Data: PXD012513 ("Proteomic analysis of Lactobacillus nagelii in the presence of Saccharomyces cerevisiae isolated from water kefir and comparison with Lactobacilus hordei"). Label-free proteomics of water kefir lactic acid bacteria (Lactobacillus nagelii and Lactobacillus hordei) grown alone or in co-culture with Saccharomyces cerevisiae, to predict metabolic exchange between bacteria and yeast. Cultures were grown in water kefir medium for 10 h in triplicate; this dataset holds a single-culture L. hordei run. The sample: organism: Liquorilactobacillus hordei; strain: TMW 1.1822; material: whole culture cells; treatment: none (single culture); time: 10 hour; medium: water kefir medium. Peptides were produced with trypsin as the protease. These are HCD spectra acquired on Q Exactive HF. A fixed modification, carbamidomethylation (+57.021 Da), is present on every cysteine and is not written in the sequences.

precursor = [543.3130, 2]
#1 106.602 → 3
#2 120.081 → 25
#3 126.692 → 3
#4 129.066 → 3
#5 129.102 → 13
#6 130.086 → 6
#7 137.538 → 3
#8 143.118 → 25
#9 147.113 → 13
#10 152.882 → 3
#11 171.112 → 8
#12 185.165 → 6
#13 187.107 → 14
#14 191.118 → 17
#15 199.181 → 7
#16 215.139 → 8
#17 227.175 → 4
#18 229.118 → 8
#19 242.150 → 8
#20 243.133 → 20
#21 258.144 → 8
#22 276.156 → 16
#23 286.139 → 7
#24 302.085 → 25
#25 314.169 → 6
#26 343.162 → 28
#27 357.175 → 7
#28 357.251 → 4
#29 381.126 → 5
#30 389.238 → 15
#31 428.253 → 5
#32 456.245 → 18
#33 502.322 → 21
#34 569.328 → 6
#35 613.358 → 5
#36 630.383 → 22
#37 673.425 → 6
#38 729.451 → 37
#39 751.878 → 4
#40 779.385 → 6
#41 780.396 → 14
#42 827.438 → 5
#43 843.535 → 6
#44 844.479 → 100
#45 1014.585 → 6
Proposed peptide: AGIDVQLLEK 99%
Modified residues: none | Molecular formula: C48H84N12O16 | Calculated monoisotopic mass: 1084.6128 Da | Precursor error: -1.3 ppm | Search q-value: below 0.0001 | Protein: Chaperone protein ClpB (clpB, A0A3Q8CCA7) | Residues: 52-61 | Measured neutral mass: 1084.611 Da | Order taken from the database: none
Explained peaks:
b2	129.066
y1-H2O	129.102
y1-NH3	130.086
int GI-CO	143.118
y1	147.113
int GI	171.112
int LL-CO	199.181
int LE-CO	215.139
int LL	227.175
int ID	229.118
b3	242.150
int LE	243.133
y2-H2O	258.144
y2	276.156
int GID	286.139
int DVQ	343.162
b4	357.175
y3	389.238
a5	428.253
b5	456.245
y4	502.322
y5-NH3	613.358
y5	630.383
y6	729.451
y7	844.479
y9	1014.585